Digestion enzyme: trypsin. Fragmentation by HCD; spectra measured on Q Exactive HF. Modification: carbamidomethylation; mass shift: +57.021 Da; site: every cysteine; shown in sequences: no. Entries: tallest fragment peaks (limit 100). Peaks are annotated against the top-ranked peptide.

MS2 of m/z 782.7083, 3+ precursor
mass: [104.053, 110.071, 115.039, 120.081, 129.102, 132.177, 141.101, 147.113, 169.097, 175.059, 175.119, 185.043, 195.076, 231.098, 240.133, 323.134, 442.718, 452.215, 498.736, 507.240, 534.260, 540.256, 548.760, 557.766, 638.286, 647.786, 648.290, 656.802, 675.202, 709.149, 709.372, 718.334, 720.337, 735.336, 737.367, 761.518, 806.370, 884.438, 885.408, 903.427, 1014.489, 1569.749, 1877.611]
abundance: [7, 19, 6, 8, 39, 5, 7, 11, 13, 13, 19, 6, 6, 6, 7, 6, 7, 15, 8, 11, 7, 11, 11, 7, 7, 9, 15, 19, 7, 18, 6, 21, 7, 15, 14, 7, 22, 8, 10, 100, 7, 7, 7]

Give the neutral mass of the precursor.
2345.103 Da, which is the difference m/z − 1.00728 multiplied by 3.

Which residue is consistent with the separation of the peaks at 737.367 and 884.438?
The spacing of 147.071 matches phenylalanine (F), whose residue mass is 147.068.

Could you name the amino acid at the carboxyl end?
R (arginine).

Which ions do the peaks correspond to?
175.119 [y1], 534.260 [y5], 735.336 [y7], 806.370 [y8], 903.427 [y9], 452.215 [y9^2], 737.367 [b6], 884.438 [b7], 442.718 [b7^2], 507.240 [b8^2], 557.766 [b9^2], 885.408 [y9-18], 720.337 [b6-17], 498.736 [b8-17^2], 548.760 [b9-18^2], 656.802 [b11-18^2], 709.372 [a6], 141.101 [internal PA-28], 169.097 [internal PA], 231.098 [internal ET], 110.071 [imm. H], 120.081 [imm. F]

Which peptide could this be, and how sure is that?
QTDRHVFETESLPASNQSSGR, almost certain

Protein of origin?
Xin actin-binding repeat-containing protein 1 (Xirp1, O70373), residues 661 to 681.